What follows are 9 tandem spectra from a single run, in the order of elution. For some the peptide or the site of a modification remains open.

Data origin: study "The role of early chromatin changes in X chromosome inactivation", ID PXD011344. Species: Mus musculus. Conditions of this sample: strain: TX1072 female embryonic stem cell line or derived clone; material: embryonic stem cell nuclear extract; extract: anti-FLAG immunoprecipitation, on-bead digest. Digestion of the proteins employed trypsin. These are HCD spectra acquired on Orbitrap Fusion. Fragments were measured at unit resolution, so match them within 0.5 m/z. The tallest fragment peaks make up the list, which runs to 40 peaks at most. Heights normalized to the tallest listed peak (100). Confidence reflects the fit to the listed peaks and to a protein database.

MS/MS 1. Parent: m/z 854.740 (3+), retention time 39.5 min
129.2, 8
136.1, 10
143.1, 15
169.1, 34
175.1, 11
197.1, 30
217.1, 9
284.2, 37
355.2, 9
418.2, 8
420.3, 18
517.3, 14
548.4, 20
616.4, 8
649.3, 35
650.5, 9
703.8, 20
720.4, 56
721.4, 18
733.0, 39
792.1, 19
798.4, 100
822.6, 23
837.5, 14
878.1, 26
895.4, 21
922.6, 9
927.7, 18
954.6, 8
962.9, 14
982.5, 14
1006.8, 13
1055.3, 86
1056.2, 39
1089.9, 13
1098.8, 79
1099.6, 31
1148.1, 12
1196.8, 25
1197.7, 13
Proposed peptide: AVPVSPSAVE[-18.0106]EDEDEDGHTVVATAR
Assignment confidence: very low
Lower-ranked matches: AVPVSPSAVEEDED[-18.0106]EDGHTVVATAR (very low); AVPVSPSAVEED[-18.0106]EDEDGHTVVATAR (very low); AVPVSPSAVEEDEDED[-18.0106]GHTVVATAR (very low)
Positional isomers that this scan does not fully resolve.
Assigned peaks under the best match: 143.1 a2, 175.1 y1, 355.2 b8++, 418.2 y4, 517.3 y5, 616.4 y6, 703.8 y20+++, 733.0 y21+++, 798.4 y23+++, 822.6 y15++, 837.5 y8-NH3, 878.1 y16++, 927.7 y17++, 962.9 y18++, 1006.8 y19++, 1055.3 y20++, 1098.8 y21++, 1148.1 y22++, 1196.8 y23++

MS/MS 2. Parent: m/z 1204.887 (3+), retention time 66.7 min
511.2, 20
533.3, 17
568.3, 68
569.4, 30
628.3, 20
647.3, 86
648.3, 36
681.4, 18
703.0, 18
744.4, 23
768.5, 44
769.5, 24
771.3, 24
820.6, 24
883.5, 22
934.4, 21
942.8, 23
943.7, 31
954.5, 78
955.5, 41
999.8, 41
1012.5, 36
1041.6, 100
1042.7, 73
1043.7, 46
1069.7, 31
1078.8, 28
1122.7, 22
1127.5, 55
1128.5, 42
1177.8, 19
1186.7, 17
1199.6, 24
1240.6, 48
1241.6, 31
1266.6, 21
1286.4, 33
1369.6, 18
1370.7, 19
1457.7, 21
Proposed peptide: SSSDRNPPLSPQSSIDSELSASELDEDSIGSNYK via the M+1 peak
Assignment confidence: fairly high
Modifications: none | Theoretical neutral mass: 3610.6395 Da | Intensity explained: 82%
Assigned peaks: 511.2 y4, 533.3 b5, 568.3 y5, 569.4 y5 isotope, 647.3 b6, 648.3 b6 isotope, 681.4 y6, 744.4 b7, 768.5 y7, 769.5 y7 isotope, 883.5 y8, 942.8 b18++, 954.5 b9, 955.5 b9 isotope, 999.8 b19++, 1012.5 y9, 1041.6 b10, 1042.7 b10 isotope, 1069.7 b21-H2O++, 1078.8 b21++, 1127.5 y10, 1128.5 y10 isotope, 1177.8 b23-H2O++, 1186.7 b23++, 1240.6 y11, 1241.6 y11 isotope, 1266.6 b12, 1286.4 y24++, 1369.6 y12, 1370.7 y12 isotope

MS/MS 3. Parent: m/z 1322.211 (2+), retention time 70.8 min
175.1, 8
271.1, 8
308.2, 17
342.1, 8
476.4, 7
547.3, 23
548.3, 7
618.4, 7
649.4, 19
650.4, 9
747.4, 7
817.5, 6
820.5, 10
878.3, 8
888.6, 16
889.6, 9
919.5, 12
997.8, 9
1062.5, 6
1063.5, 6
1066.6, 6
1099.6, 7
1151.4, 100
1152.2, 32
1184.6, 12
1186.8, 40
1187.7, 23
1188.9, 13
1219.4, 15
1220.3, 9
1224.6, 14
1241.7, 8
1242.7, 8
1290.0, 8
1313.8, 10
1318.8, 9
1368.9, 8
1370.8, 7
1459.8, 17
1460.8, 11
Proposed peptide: AAQAPPLPAAPPNTDAVASTQTALLQK via the M+1 peak
Assignment confidence: low
Assigned peaks: 271.1 b3, 342.1 b4, 649.4 b7, 650.4 b7 isotope, 817.5 b9, 820.5 y16-H2O++, 878.3 y17++, 888.6 b10, 889.6 b10 isotope, 997.8 y20++, 1151.4 y23++, 1186.8 y24++, 1241.7 y25-H2O++

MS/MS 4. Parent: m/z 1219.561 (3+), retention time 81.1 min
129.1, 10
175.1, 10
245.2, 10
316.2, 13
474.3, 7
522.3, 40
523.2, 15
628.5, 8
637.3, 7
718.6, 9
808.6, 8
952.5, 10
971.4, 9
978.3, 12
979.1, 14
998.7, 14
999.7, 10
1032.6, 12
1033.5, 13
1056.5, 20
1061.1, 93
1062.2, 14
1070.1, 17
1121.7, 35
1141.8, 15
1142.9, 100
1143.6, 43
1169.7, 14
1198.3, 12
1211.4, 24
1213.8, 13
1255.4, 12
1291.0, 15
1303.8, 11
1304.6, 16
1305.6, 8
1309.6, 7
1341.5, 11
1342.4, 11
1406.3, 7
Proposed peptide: TEPM[+15.9949]AWNETADLGLDIGAQ[+0.9840]GEALGYRQDDPSYR
Assignment confidence: very low
Lower-ranked matches: TEPM[+15.9949]AWNETADLGLDIGAQGEALGYRQ[+0.9840]DDPSYR (very low); TEPM[+15.9949]AWNETADLGLDIGAQGEALGYRQDDPSYR via the M+1 peak (very low)
Assigned peaks under the best match: 175.1 y1, 522.3 y4, 523.2 y4 isotope, 637.3 y5, 1056.5 y19++, 1141.8 y21++, 1142.9 y31+++, 1198.3 y22++, 1213.8 parent-H2O+++, 1255.4 y23++, 1291.0 y24++, 1341.5 y25++, 1406.3 y26++

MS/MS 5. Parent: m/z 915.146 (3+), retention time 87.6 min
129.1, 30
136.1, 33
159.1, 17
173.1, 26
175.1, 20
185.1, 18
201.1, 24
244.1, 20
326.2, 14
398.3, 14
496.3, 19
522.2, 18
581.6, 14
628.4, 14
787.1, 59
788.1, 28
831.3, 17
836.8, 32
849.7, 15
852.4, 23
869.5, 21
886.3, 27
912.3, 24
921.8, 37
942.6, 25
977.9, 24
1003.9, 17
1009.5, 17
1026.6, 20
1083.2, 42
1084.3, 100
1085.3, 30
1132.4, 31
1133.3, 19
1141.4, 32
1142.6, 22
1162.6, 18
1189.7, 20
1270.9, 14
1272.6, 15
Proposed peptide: SISSSNPDLAVVPGSVDDEVSRILASK via the M+1 peak
Assignment confidence: fairly high
Modifications: none | Theoretical neutral mass: 2741.4083 Da | Intensity explained: 41%
Assigned peaks: 129.1 y1-H2O, 173.1 a2, 201.1 b2, 787.1 y15++, 836.8 y16++, 886.3 y17++, 921.8 y18++, 977.9 y19++, 1026.6 y20-H2O++, 1084.3 y21++, 1141.4 y22++

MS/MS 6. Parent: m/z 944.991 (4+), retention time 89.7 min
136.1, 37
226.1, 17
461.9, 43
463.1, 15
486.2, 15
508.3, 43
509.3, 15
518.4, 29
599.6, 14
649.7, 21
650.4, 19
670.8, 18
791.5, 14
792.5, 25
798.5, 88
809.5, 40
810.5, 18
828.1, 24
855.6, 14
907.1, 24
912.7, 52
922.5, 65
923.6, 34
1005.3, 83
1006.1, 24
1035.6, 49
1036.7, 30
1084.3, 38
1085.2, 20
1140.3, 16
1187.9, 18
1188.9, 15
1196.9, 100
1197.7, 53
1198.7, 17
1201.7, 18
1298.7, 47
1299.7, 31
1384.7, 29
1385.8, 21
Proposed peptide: GHYQPLLLLYADPQGTPVSAQDLPPHAQFLPYTK via the M+1 peak
Assignment confidence: medium
Lower-ranked matches: GHYQPLLLLYADPQ[+0.9840]GTPVSAQDLPPHAQFLPYTK (very low); GHYQPLLLLYADPQGTPVSAQ[+0.9840]DLPPHAQFLPYTK (very low)
Assigned peaks under the best match: 136.1 Imm-Y, 461.9 b8++, 486.2 b4, 508.3 y4, 509.3 y4 isotope, 518.4 b9++, 670.8 y18+++, 791.5 b7-H2O, 798.5 y22+++, 809.5 b7, 810.5 b7 isotope, 828.1 y14++, 907.1 y16++, 922.5 b8, 923.6 b8 isotope, 1005.3 y18++, 1035.6 b9, 1036.7 b9 isotope, 1084.3 y20++, 1140.3 y31+++, 1187.9 y22-H2O++, 1196.9 y22++, 1201.7 y10, 1298.7 y11, 1299.7 y11 isotope, 1384.7 b12, 1385.8 b12 isotope

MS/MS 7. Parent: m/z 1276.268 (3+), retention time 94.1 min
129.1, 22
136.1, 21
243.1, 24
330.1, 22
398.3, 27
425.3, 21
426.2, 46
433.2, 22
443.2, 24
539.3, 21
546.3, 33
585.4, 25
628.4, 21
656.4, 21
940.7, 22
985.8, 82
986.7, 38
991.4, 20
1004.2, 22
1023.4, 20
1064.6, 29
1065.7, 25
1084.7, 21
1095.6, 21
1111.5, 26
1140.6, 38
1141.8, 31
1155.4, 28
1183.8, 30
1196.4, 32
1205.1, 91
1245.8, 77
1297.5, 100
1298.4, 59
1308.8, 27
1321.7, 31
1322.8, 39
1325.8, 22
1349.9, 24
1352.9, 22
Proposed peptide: QNSLLSEGQDYELEEVQHIPQSYFSNMVNVEAK via the M+1 peak
Assignment confidence: low
Assigned peaks: 129.1 y1-H2O, 136.1 Imm-Y, 243.1 b2, 425.3 b4-H2O, 426.2 b4-NH3, 443.2 b4, 539.3 b5-NH3, 991.4 y9, 1155.4 b20++

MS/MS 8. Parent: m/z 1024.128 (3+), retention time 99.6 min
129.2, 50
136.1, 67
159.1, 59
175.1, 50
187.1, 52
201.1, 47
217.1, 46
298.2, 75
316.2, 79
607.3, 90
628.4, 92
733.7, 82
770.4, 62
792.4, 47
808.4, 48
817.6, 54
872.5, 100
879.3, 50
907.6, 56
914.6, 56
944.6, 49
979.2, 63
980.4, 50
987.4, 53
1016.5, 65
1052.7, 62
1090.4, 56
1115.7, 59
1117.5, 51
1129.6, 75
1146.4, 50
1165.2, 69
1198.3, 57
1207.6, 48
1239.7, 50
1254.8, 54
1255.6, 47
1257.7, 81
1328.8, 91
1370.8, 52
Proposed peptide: VSEVFDCWFESGSMPYAQVHYPFESK via the M+1 peak
Assignment confidence: fairly high
Modifications: none | Theoretical neutral mass: 3068.3361 Da | Intensity explained: 34%
Assigned peaks: 129.2 y1-H2O, 136.1 Imm-Y, 159.1 Imm-W, 187.1 b2, 298.2 b3-H2O, 316.2 b3, 607.3 y5, 770.4 y6, 907.6 y7, 914.6 y16++, 979.2 y17++, 1052.7 y18++, 1254.8 y21++

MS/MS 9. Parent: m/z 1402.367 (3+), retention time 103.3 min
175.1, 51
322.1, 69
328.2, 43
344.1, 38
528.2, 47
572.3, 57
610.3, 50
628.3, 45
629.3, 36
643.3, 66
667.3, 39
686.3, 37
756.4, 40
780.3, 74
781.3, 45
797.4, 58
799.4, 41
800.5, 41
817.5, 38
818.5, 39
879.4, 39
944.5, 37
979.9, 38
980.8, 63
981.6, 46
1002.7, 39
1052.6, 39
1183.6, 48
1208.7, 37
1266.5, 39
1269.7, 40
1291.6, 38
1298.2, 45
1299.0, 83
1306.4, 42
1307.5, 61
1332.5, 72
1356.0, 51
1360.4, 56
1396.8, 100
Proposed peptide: LAGGNDVGIFVAGIQEGTSAEQEGLQEGDQILKVNTQDFR via the M+1 peak
Assignment confidence: fairly high
Modifications: none | Theoretical neutral mass: 4203.0720 Da | Intensity explained: 35%
Assigned peaks: 175.1 y1, 322.1 y2, 528.2 b6, 610.3 b7-NH3, 667.3 b8-NH3, 780.3 y6, 781.3 y6 isotope, 797.4 b9, 879.4 y7, 944.5 b10, 1332.5 y24++, 1396.8 y25++